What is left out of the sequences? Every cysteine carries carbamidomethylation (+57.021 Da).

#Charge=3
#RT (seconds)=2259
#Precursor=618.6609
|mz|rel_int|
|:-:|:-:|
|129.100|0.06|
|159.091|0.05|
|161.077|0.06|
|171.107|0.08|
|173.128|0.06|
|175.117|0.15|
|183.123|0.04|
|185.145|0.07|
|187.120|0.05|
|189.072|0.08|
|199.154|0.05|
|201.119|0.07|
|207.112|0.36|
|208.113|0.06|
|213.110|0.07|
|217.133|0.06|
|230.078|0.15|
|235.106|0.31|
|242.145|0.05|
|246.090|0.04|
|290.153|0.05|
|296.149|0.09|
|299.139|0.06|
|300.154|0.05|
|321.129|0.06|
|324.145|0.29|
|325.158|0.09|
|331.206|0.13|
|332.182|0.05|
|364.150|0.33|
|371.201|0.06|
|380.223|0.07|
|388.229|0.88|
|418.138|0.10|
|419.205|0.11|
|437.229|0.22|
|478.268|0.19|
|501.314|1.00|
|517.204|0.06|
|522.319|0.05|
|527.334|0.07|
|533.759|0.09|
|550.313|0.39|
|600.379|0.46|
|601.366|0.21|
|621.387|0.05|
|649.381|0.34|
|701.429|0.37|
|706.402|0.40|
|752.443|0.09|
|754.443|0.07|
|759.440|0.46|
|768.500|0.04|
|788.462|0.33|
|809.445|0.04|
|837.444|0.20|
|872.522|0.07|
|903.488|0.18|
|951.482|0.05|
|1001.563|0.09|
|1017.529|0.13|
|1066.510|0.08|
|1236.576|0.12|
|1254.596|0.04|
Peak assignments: {"y5": 501.31, "y4": 388.23, "y6": 600.38, "b6": 706.40, "b4": 550.31, "y7": 701.43, "b5": 649.38, "y8": 788.46, "b2": 324.15, "b3": 437.23, "b7": 837.44, "y9": 903.49, "y1": 175.12, "internal ND": 230.08, "y10": 1017.53, "y3": 331.21, "b11-H2O": 1236.58, "internal GMND": 418.14, "a2": 296.15, "b9++": 533.76, "b9": 1066.51, "y4-NH3": 371.20, "Imm-W": 159.09, "a4": 522.32, "b8": 951.48, "a5": 621.39, "a7": 809.45, "internal MN": 246.09, "b11": 1254.60}
Candidates, best first:
* HWLIVGMNDSTVLGGVR (confidence 0.99)
Modified residues: none | Formula: C82H132N24O23S | Error: -0.5 ppm | Cleavages seen: 14 of 16 | Species: Escherichia coli | Neutral mass: 1852.961 Da | Stretches of unproven order: H1-W2, G15-V16

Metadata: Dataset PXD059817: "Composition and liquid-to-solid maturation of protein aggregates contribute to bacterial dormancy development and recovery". The sample comes from Escherichia coli. Sample conditions: material: cells; extract: insoluble protein aggregates (detergent-washed pellet). Enzymatic digestion was performed using trypsin. Mass spectrometer used: Q Exactive HF.